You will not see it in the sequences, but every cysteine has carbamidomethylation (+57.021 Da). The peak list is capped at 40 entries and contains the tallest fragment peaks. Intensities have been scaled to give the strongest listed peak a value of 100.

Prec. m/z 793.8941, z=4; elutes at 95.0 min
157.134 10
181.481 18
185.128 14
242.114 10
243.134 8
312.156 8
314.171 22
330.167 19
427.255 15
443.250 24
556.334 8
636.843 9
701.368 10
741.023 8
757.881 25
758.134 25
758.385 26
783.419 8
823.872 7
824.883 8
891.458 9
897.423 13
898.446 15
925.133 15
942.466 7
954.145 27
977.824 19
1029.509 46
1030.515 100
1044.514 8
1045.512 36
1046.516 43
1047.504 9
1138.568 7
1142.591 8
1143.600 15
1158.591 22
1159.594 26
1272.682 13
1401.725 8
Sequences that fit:
* SGPASTFNDRVFASELNAGIIKTDQNYEK (0.60)
* another sequence or form (0.40)
Fragment assignments: y9 (1138.568), y23+++ (891.458), y24+++ (925.133), y25+++ (954.145), y26+++ (977.824), y27++++ (757.881), b3 (242.114), b17++ (897.423), y27++++ 13C (758.134), y27++++ 13C2 (758.385)

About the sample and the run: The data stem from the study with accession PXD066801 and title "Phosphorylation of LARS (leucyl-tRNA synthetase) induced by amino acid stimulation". Organism of origin: Homo sapiens. The study asks which post-translational modifications leucyl-tRNA synthetase (LARS) acquires when cells are stimulated with amino acids, linked to its lysosomal, mTORC1-activating role. FLAG-tagged LARS expressed in HEK293T cells was affinity-purified after 24 h amino acid starvation or after 1 h amino acid restimulation, and the LARS gel band was analysed for phosphorylation. Sample conditions: strain: HEK293T; material: cells; genotype: overexpression of FLAG-tagged LARS; extract: anti-FLAG affinity purification, in-gel digest of LARS band. Proteolytic enzyme: trypsin. Acquisition was done on Orbitrap Eclipse.